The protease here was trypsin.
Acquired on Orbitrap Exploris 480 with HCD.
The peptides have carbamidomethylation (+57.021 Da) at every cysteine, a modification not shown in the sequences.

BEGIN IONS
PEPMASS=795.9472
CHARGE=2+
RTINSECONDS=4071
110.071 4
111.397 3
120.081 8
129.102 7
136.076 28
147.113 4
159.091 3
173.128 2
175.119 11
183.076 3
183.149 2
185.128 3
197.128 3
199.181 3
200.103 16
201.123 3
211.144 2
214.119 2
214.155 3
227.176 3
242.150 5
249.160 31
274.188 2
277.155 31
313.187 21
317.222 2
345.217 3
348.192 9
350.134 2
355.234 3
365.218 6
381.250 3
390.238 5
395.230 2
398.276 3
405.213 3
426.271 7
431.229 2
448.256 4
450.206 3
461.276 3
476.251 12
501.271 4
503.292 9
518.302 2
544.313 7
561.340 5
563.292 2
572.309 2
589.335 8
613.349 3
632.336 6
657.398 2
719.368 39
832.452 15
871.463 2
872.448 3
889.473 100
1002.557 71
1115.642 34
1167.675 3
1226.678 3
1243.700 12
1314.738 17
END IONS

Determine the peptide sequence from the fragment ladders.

Precursor (2+) at m/z 795.9472: neutral mass 1589.880 Da.

y series, read from the C-terminus, beginning at water plus a proton (19.018):
y1 175.119: +156.101 = R
y2 274.188: +99.069 = V
y4 503.292: +229.104 = a gap consistent with Q + T
y5 632.336: +129.044 = E
y6 719.368: +87.032 = S
y7 832.452: +113.084 = L/I
y8 889.473: +57.021 = G
y9 1002.557: +113.084 = L/I
y10 1115.642: +113.085 = L/I
y11 1243.700: +128.058 = Q
y12 1314.738: +71.038 = A
Whole peptide (MH+) minus the last y ion: 276.15 = a gap consistent with L/I + Y

From the N-terminus, the b series, with one proton (1.007) as its origin:
b2 277.155: +276.148 = a gap consistent with L/I + Y
b3 348.192: +71.037 = A
b4 476.251: +128.059 = Q
b5 589.335: +113.084 = L/I

So far the sequence reads {276.148}AQLLGLSE{229.104}VR, with masses in place of the unread parts. L stands for leucine or isoleucine, which have the same mass.

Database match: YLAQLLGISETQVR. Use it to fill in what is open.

The gap of 276.148 is YL, calculated 276.147.
The gap of 229.104 is TQ, calculated 229.106.
The whole peptide comes to 1589.878 Da, against 1589.880 measured.

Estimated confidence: almost certain
Fragment matches:
175.119,y1 +R
274.188,y2 +V
503.292,y4 +TQ
632.336,y5 +E
719.368,y6 +S
832.452,y7 +I
889.473,y8 +G
1002.557,y9 +L
1115.642,y10 +L
1243.700,y11 +Q
1314.738,y12 +A
277.155,b2 +YL
348.192,b3 +A
476.251,b4 +Q
589.335,b5 +L
871.463,y8-H2O
872.448,y8-NH3
1226.678,y11-NH3
613.349,y11-H2O 2+
572.309,b5-NH3
249.160,a2
448.256,a4
561.340,a5
173.128,internal-IS-CO
185.128,internal-LA
199.181,internal-LL-CO
200.103,internal-AQ
201.123,internal-IS
214.155,internal-QL-CO
227.176,internal-LL
242.150,internal-QL
313.187,internal-LAQ
355.234,internal-QLL
426.271,internal-LAQL
136.076,immonium Y